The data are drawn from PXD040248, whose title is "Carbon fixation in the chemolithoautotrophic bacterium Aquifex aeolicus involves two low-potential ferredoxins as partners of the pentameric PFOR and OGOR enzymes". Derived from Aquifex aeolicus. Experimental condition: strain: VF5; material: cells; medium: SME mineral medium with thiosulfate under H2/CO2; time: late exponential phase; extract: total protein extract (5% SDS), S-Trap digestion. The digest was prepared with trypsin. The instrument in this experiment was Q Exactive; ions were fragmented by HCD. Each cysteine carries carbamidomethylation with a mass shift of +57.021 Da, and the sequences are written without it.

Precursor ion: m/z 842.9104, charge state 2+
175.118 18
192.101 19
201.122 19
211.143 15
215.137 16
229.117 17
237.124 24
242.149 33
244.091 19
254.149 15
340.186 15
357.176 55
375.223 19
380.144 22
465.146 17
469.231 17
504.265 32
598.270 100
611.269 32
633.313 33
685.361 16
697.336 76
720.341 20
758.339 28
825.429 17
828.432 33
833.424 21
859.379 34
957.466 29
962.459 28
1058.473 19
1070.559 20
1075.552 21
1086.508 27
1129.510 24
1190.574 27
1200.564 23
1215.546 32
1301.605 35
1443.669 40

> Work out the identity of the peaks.
611.27 y5; 758.34 y6; 859.38 y7; 1086.51 y9; 1215.55 y10; 1443.67 y12; 242.15 b2; 357.18 b3

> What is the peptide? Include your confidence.
LQDIENLTFGYEDK [firm, 99%]

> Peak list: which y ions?
y5, y6, y7, y9, y10 and y12.

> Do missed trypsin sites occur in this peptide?
The peptide contains none.

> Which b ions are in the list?
b2 and b3.